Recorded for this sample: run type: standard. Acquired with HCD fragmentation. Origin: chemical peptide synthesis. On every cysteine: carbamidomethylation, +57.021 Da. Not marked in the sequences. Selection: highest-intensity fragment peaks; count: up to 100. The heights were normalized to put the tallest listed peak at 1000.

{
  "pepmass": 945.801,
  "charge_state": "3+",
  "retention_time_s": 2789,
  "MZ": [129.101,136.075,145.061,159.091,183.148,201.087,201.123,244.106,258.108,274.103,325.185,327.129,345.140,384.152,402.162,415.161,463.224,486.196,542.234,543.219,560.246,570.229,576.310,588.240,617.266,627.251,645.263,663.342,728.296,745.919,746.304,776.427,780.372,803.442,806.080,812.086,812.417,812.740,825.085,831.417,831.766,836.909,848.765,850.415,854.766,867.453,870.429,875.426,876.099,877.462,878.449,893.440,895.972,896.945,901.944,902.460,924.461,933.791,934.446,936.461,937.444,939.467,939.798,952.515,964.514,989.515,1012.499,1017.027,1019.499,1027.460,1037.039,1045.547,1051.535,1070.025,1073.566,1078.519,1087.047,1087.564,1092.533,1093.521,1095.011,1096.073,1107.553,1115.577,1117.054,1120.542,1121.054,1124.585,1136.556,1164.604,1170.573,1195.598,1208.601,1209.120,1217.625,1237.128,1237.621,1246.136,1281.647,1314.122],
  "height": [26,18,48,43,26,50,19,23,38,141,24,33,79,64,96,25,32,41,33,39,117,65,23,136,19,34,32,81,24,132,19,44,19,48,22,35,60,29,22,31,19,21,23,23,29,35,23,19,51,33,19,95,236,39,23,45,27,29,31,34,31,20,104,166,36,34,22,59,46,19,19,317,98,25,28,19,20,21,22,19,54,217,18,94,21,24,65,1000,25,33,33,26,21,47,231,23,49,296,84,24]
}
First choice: SGEAGWGTGELGQDGRLLSSTLSLSSNR
Chance of being right: 0.99
Mods: none; Theoretical neutral mass: 2834.3795 Da; Explained intensity: 76%; Order not shown by the fragments: S1-G2, G15-L17, S25-R28
Annotation:
* 145.061 = b2
* 159.091 = immonium W
* 201.087 = int(EA)
* 201.123 = int(LS)
* 244.106 = int(GW)
* 258.108 = int(GEA)
* 274.103 = b3
* 327.129 = b4-H2O
* 345.140 = b4
* 384.152 = b5-H2O
* 402.162 = b5
* 463.224 = y4
* 560.246 = a6
* 570.229 = b6-H2O
* 576.310 = y5
* 588.240 = b6
* 617.266 = a7
* 627.251 = b7-H2O
* 645.263 = b7
* 663.342 = y6
* 728.296 = b8-H2O
* 745.919 = y14 2+
* 746.304 = b8
* 776.427 = y7
* 803.442 = y15 2+
* 854.766 = y25 3+
* 867.453 = y16 2+
* 877.462 = y8
* 895.972 = y17 2+
* 936.461 = b19 2+
* 939.798 = prec-H2O 3+
* 952.515 = y18 2+
* 964.514 = y9
* 1017.027 = y19 2+
* 1027.460 = b11-H2O
* 1037.039 = y20-NH3 2+
* 1045.547 = y20 2+
* 1051.535 = y10
* 1078.519 = b22-NH3 2+
* 1087.047 = b22 2+
* 1087.564 = y21-NH3 2+
* 1096.073 = y21 2+
* 1115.577 = y22-H2O 2+
* 1124.585 = y22 2+
* 1164.604 = y11
* 1208.601 = y23-H2O 2+
* 1209.120 = y23-NH3 2+
* 1217.625 = y23 2+
* 1237.128 = y24-H2O 2+
* 1237.621 = y24-NH3 2+
* 1246.136 = y24 2+
* 1281.647 = y25 2+